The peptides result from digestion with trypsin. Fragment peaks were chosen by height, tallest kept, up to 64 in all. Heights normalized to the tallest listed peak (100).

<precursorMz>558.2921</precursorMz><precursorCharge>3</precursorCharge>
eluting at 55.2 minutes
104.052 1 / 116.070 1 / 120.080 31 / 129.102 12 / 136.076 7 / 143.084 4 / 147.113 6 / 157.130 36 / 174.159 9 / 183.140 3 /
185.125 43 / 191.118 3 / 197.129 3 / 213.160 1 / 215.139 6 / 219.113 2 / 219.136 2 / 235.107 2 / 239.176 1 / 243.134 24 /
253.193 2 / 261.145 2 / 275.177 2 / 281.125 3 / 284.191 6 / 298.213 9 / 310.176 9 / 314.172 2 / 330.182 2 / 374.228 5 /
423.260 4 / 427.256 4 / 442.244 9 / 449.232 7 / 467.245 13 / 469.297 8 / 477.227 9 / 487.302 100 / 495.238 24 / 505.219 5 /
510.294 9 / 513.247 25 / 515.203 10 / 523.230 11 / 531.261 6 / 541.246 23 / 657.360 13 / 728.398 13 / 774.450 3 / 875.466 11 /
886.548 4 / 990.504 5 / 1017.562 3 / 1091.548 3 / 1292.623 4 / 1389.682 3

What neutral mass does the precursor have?
Applying (m/z − 1.00728) × 3 yields 1671.854 Da.

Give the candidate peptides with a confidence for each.
AIVPSNTDFAFSLYK (prob. 99%)

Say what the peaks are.
147.113: y1; 310.176: y2; 423.260: y3; 510.294: y4; 657.360: y5; 728.398: y6; 875.466: y7; 990.504: y8; 1091.548: y9; 1292.623: y11; 1389.682: y12; 185.125: b2; 129.102: y1-H2O; 120.080: Imm-F; 136.076: Imm-Y